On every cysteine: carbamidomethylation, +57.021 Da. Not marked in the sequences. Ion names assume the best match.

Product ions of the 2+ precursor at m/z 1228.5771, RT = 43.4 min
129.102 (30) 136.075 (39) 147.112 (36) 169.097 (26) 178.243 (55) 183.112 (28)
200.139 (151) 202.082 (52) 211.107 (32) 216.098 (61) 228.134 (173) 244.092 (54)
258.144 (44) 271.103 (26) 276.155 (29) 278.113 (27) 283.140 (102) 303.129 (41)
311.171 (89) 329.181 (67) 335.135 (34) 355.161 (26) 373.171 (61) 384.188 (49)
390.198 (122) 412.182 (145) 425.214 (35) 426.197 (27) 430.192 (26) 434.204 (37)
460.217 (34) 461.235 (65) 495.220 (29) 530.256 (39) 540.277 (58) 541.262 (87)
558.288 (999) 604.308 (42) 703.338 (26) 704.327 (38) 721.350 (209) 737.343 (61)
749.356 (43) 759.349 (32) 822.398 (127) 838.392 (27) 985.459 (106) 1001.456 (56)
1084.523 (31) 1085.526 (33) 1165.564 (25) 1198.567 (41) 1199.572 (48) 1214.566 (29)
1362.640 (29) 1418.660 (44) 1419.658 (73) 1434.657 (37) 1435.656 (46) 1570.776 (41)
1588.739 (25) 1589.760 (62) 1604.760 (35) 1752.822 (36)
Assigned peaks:
Imm-Y 136.08
a2 200.14
b2-17 211.11
b2 228.13
b3-18 311.17
b3 329.18
b4-18 425.21
b4-17 426.20
y4-18 460.22
b5 530.26
b7 704.33
y12 1435.66
y14-17 1588.74
y15 1752.82
Hits:
  NLTNSSSFGLGYNVYTYPSSER (60%)

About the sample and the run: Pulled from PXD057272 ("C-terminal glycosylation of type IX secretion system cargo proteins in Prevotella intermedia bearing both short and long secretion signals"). The sample derives from Prevotella intermedia ATCC 25611 = DSM 20706. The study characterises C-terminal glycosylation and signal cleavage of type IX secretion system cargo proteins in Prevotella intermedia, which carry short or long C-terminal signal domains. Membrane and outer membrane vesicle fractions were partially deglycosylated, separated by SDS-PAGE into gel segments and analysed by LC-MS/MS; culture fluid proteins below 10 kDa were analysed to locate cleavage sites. The sample: strain: ATCC 25611; medium: brain-heart infusion and tryptic soy broth with hemin, vitamin K and cysteine; time: 24 h growth. The proteins had been digested by trypsin. The measurements were made on Orbitrap Fusion Lumos.